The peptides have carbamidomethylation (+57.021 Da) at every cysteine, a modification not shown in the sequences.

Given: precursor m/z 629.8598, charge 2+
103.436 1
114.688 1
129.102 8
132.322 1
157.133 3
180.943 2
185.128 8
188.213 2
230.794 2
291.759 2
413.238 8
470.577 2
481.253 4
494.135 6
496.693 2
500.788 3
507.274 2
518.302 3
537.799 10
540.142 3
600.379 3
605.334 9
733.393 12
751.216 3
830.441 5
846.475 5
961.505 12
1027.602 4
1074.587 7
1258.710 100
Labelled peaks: 1258.710 -> p, 733.393 -> y7, 961.505 -> y9, 537.799 -> y10 2+, 605.334 -> y6, 413.238 -> b4, 129.102 -> y1-H2O, 185.128 -> b2, 1074.587 -> y10, 846.475 -> y8, 481.253 -> y9 2+, 518.302 -> y5, 157.133 -> a2
Hits:
1) ALLDIQSSGRAK (prob. 99%)
Modified residues: none | Error: +0.8 ppm | Explained intensity: 81% | Bond coverage: 6 of 11 | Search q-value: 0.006 | Order taken from the database: A1-L2, S8-K12

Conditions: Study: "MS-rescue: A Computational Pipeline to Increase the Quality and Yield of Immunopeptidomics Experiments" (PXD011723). The sample under study is from Homo sapiens. Detergent lysis, W6/32 anti-HLA class I immunoprecipitation, acid elution, reversed-phase prefractionation pooled into two fractions (odd/even), nano-UPLC-MS/MS on Orbitrap Fusion Lumos, unspecific cleavage, label-free. Digestion: none; peptides measured without protease treatment. MS/MS acquired on Orbitrap Fusion Lumos.